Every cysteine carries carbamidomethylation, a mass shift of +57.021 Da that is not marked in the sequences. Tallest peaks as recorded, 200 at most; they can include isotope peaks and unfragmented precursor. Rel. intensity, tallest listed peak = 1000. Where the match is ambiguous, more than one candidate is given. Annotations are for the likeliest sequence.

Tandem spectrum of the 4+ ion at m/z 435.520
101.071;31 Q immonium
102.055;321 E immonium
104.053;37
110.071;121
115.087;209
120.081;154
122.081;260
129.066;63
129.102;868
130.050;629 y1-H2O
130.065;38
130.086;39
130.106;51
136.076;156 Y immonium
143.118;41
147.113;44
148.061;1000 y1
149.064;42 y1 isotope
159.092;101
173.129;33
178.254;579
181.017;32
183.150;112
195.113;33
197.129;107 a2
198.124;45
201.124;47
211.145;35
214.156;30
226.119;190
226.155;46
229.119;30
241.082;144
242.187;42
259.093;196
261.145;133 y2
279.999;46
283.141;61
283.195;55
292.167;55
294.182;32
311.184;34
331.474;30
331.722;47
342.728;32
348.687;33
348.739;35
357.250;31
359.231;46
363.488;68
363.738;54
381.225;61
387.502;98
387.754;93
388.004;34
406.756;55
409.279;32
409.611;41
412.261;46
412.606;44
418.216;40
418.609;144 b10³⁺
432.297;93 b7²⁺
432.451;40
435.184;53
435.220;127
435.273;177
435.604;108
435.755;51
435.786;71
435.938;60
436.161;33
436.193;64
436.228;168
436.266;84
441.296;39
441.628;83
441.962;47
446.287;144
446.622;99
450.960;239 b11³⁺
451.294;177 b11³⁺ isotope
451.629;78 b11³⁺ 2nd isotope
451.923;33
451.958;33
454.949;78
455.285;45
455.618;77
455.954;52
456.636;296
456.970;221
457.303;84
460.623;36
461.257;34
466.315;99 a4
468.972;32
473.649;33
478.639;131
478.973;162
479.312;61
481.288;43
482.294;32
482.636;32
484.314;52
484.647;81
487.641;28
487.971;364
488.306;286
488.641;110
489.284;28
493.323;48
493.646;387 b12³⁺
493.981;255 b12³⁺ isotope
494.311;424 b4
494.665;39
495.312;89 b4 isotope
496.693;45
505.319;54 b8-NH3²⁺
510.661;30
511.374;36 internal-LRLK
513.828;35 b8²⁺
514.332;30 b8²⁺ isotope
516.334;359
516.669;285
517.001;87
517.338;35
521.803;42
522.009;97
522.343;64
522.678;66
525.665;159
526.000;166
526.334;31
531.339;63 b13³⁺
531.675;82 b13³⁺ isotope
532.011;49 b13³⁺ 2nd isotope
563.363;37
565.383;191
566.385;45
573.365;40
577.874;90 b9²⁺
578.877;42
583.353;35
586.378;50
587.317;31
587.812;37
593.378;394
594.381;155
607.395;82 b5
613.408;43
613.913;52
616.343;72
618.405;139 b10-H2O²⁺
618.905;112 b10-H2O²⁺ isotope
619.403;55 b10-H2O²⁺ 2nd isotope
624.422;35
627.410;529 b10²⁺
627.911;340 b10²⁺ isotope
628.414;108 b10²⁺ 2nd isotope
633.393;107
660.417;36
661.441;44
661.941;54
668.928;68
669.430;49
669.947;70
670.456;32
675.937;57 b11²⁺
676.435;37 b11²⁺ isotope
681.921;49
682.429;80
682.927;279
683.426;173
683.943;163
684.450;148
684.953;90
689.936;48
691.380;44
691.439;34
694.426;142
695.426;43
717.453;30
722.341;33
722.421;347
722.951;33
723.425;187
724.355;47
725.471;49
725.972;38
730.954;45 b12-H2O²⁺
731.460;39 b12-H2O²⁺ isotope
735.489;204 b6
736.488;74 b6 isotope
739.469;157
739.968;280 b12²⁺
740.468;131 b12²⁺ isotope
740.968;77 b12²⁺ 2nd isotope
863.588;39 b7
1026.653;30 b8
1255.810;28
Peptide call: [Gln->pyro-Glu]-QLLRLKKYKVPQLE - near certain
Modifications: cyclisation to pyroglutamate on the N-terminus
Elemental formula: C82H139N21O20
Theoretical neutral mass: 1738.0505 Da
Matched intensity: 34%
Bond coverage: 10 of 13
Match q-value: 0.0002
Protein: Alpha-S1-casein (CSN1S1, P02662)
Position in protein: 112-125
Protein's organism: Bos taurus
Neutral mass: 1738.051 Da

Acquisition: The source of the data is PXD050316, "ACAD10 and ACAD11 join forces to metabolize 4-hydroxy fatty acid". Sample species: Homo sapiens. Sample details: material: cell lysate affinity pull-down; extract: anti-HA pull-down. Protein cleavage by Glu-C. Spectra were acquired by HCD fragmentation; the instrument was Orbitrap Fusion Lumos.